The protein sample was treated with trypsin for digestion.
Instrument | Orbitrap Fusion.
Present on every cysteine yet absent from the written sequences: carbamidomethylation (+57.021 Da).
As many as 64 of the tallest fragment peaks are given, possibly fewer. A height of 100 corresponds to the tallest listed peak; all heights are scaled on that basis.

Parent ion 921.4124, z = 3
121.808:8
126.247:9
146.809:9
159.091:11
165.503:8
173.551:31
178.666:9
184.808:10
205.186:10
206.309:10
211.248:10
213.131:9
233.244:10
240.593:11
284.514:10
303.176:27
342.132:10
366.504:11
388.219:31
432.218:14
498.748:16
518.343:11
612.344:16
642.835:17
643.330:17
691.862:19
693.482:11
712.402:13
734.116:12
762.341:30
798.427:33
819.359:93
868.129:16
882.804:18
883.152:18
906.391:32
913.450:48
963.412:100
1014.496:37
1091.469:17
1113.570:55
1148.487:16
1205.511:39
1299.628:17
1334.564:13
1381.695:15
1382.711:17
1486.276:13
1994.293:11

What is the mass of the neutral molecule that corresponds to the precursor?
2761.215 Da, where the mass equals 3 times (m/z − 1.00728).

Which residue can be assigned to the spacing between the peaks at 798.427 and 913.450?
The peaks are 115.023 apart, matching aspartate (D) with residue mass 115.027.

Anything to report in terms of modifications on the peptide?
No modification to report.

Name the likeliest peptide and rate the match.
AVARDVWDTVGEEEGGGAGSGGGSEEGAR
Certainty: near certain, 99%

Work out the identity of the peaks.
{"159.091": "imm W", "303.176": "y3", "432.218": "y4", "498.748": "b9-H2O^2+", "612.344": "b6", "762.341": "y8", "798.427": "b7", "819.359": "y9", "906.391": "y10", "913.450": "b8", "963.412": "y11", "1014.496": "b9", "1091.469": "y13", "1113.570": "b10", "1148.487": "y14", "1205.511": "y15", "1299.628": "b12", "1334.564": "y16"}

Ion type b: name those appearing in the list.
b6, b7, b8, b9, b10 and b12.

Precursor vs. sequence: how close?
Using the theoretical m/z of 921.4131, one obtains an error of -0.8 ppm.

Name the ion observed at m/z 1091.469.
The ion at m/z 1091.469 is y13, corresponding to the last 13 residues (GAGSGGGSEEGAR), charge 1+.